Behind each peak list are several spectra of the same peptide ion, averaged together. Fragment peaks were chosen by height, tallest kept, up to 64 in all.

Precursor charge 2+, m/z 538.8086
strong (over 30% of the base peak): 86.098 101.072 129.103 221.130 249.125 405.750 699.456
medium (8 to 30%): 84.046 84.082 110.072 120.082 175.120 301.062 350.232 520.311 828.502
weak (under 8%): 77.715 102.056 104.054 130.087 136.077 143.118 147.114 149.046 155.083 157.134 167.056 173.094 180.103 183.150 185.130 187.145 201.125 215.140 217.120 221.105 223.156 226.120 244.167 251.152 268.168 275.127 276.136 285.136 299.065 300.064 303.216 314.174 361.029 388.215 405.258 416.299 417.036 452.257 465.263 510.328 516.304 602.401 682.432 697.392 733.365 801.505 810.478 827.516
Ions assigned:
- imm K-NH3, 84.082
- imm L/I, 86.098
- imm F, 120.082
- y1, 175.120
- a2, 221.130
- b2, 249.125
- y2, 303.216
- y6 2+, 350.232
- y7-H2O 2+, 405.750
- y3, 416.299
- y5, 602.401
- y6-NH3, 682.432
- y6, 699.456
- y7, 828.502
ID: TFQ(deam)PSVLKR (0.99)
Mods: deamidation on Q3; Formula: C49H81N13O14; Explained intensity: 60%; Bonds covered: 6 of 8; From protein: Large ribosomal subunit protein bL34 (rpmH, P0A7P5); Taxon: Escherichia coli; Order taken from the database: T1-F2, S5-V6

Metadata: Organism: Escherichia coli. The peptide ions were fragmented by HCD.